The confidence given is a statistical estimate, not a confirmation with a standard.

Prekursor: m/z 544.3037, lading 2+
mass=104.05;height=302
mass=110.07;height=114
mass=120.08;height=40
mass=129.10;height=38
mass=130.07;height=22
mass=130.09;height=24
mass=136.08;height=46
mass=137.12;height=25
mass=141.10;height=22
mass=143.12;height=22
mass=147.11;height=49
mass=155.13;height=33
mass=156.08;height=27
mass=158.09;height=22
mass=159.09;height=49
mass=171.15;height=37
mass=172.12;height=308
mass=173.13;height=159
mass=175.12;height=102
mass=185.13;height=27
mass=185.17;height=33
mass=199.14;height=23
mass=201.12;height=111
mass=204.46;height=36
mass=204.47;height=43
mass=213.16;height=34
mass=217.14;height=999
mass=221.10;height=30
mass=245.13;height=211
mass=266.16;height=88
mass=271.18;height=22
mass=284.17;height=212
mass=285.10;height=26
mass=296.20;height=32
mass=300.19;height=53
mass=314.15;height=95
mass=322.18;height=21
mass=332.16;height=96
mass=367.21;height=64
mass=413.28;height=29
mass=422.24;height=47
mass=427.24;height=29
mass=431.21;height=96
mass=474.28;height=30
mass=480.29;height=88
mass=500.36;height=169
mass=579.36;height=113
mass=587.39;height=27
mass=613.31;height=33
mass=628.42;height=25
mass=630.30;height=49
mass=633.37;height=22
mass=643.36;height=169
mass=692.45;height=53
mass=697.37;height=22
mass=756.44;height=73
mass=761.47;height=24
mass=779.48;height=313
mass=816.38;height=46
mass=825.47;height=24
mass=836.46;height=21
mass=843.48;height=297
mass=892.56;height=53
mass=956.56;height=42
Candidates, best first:
* MLSLVLM[Oxidation]HK 0.99
Error: -0.1 ppm | Bond coverage: 7 of 8 | Protein match: Serine/threonine-protein kinase mTOR (MTOR, P42345) | Organism: Homo sapiens | Residues the ladder does not order: V5-L6
Identified fragments: 104.05 imm(M), 110.07 imm(H), 129.10 y1-H2O, 130.09 y1-NH3, 147.11 y1, 173.13 internal-LS-CO, 185.17 internal-LV-CO, 201.12 internal-LS, 213.16 internal-LV, 217.14 a2, 245.13 b2, 266.16 y2-H2O, 284.17 y2, 285.10 internal-M[Oxidation]H, 300.19 internal-SLV, 314.15 b3-H2O, 322.18 y5^2, 332.16 b3, 367.21 y3-CH4SO, 413.28 internal-LSLV, 422.24 y7^2, 427.24 b4-H2O, 431.21 y3, 480.29 y4-CH4SO, 579.36 y5-CH4SO, 643.36 y5, 692.45 y6-CH4SO, 756.44 y6, 779.48 y7-CH4SO, 825.47 y7-H2O, 843.48 y7, 892.56 y8-CH4SO, 956.56 y8

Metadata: The specimen is from Homo sapiens. The sample: strain: HEK293; material: cells; method: SILAC labelling; fraction: 13. Cleaved with trypsin. Fragment ions were generated by HCD.